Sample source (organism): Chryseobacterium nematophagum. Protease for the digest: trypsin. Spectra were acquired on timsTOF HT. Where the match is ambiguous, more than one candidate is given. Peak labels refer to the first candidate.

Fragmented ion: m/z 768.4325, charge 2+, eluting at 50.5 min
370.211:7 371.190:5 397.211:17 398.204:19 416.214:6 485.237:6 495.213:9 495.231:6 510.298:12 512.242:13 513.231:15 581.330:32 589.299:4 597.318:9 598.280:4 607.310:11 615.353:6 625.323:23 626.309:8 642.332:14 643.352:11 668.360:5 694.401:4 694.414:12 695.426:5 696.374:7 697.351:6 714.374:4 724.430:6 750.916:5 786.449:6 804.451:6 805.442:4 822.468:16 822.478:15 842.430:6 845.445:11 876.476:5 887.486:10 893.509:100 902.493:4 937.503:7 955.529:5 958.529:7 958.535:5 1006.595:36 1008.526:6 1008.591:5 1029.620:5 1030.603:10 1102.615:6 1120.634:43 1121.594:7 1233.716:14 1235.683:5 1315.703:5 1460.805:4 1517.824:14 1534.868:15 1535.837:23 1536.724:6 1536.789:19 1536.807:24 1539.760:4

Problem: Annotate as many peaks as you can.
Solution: 397.211 = y3 | 510.298 = y4 | 581.330 = y5 | 694.414 = y6 | 822.468 = y7 | 893.509 = y8 | 1006.595 = y9 | 1120.634 = y10 | 1233.716 = y11 | 416.214 = b5 | 643.352 = b7 | 714.374 = b8 | 842.430 = b9 | 955.529 = b10 | 804.451 = y7-H2O | 805.442 = y7-NH3 | 876.476 = y8-NH3 | 1102.615 = y10-H2O | 1460.805 = y14-H2O | 398.204 = b5-H2O | 512.242 = b6-H2O | 513.231 = b6-NH3 | 625.323 = b7-H2O | 626.309 = b7-NH3 | 696.374 = b8-H2O | 697.351 = b8-NH3 | 937.503 = b10-H2O | 1535.837 = precursor

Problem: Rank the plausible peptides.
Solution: GSGTLNIAQIALSYK
Probability: 99%
Other contenders: nothing close

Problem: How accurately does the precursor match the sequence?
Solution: Taking 768.4250 as the calculated m/z, the error equals +9.7 ppm.